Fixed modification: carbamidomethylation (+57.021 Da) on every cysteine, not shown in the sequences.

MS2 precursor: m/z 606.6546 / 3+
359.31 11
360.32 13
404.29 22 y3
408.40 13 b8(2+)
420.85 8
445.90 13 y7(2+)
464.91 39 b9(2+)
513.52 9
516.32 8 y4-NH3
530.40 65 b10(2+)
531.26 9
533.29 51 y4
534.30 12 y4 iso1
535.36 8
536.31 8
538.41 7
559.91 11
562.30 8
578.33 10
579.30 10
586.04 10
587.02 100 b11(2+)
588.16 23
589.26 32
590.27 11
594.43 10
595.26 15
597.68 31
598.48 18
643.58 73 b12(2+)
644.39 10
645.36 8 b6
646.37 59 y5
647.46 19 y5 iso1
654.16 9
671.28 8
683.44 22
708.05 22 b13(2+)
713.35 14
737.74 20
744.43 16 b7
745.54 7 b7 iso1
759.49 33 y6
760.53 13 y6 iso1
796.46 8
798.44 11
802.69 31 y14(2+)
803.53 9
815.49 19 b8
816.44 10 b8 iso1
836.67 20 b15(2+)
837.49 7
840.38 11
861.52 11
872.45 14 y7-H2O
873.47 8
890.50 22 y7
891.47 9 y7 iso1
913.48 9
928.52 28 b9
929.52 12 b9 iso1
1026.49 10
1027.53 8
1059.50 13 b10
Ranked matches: {"TICQAAVALMLIEQEK": "confident"}
Precursor mass error: -0.4 ppm; Intensity explained: 63%; Bond coverage: 10 of 15; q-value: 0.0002; Precursor neutral mass: 1816.942 Da; Residues the ladder does not order: T1-I2, C3-A6, Q14-E15

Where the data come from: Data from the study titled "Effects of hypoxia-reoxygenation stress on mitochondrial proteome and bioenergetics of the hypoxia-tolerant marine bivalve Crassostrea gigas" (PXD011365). Species: Magallana gigas. The sample: material: gill mitochondria; extract: phosphoprotein-enriched mitochondrial proteins. Peptides were generated by digestion with trypsin. Fragment m/z values are accurate only to about 0.5.